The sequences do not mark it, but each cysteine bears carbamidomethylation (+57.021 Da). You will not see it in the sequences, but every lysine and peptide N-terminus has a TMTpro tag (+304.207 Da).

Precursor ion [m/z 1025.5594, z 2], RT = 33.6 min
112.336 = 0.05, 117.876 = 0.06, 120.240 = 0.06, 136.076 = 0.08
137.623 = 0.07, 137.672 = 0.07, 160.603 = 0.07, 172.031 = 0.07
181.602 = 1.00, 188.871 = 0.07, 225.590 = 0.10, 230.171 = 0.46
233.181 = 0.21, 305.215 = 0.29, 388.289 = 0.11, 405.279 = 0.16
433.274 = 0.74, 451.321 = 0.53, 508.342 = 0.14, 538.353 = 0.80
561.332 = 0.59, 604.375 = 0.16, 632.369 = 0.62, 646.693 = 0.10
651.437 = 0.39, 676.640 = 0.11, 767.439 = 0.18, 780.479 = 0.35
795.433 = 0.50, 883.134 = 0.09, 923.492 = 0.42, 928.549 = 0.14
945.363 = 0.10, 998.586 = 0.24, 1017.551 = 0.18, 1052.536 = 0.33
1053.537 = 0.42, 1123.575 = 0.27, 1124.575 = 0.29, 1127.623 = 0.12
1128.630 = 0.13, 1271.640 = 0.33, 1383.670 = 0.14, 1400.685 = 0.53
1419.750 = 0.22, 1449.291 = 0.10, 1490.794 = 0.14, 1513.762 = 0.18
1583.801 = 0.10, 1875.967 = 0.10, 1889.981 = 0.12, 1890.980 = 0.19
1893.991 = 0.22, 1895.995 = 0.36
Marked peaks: y1 at 451.321, y2 at 538.353, y3 at 651.437, y4 at 780.479, y6 at 998.586, y7 at 1127.623, b1 at 433.274, b2 at 561.332, b3 at 632.369, b4 at 795.433, b5 at 923.492, b6 at 1052.536, b7 at 1123.575, a1 at 405.279, a3 at 604.375, a4 at 767.439, immonium Y at 136.076, cleaved tag at 305.215, b6 isotope at 1053.537, b7 isotope at 1124.575, y7 isotope at 1128.630
Proposed sequence: QQAYQEAFEISK
Confidence: 0.99
Molecular formula: C80[13C]14H146N18[15N]4O28; Precursor error: +0.7 ppm; Explained intensity: 56%; Bond coverage: 11 of 11; Cleavage: one end was not made by the enzyme; Residues whose order the peaks leave open: none

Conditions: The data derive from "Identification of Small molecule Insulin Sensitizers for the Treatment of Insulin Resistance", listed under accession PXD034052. The sample was prepared from Mus musculus. Sample conditions: multiplex: pooled TMTpro-16plex channels of mixed experimental conditions. The sample was digested using trypsin. Setup: Orbitrap Eclipse, HCD.